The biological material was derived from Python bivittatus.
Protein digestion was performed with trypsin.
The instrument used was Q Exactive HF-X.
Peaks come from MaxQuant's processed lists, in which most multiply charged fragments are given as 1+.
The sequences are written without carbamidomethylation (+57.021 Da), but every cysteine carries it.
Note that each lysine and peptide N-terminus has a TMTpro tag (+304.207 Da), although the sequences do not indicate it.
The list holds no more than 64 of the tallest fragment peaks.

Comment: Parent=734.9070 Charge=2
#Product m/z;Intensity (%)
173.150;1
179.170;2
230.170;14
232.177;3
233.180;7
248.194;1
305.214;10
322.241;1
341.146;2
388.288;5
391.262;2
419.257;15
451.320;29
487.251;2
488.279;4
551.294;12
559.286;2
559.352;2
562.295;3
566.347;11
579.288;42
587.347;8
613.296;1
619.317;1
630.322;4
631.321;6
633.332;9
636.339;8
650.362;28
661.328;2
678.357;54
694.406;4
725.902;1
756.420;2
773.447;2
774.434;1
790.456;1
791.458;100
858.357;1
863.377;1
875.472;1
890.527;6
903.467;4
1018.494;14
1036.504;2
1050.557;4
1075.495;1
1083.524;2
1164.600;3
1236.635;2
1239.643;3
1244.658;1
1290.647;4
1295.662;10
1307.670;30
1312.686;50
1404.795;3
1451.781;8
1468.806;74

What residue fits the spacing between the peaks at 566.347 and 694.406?
The distance between the peaks is 128.059, which fits the residue mass of glutamine (Q), 128.059.

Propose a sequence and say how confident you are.
NCVPQDK (prob. 99%)

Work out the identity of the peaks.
{"cleaved tag": 305.214, "int(PQD)": 341.146, "a1": 391.262, "b1": 419.257, "y1": 451.320, "a2": 551.294, "y2": 566.347, "b2": 579.288, "a3": 650.362, "b3-NH3": 661.328, "b3": 678.357, "y3": 694.406, "prec-H2O++": 725.902, "y4-H2O": 773.447, "y4-NH3": 774.434, "y4": 791.458, "a5": 875.472, "y5": 890.527, "b5": 903.467, "b6": 1018.494, "y6": 1050.557, "prec": 1468.806}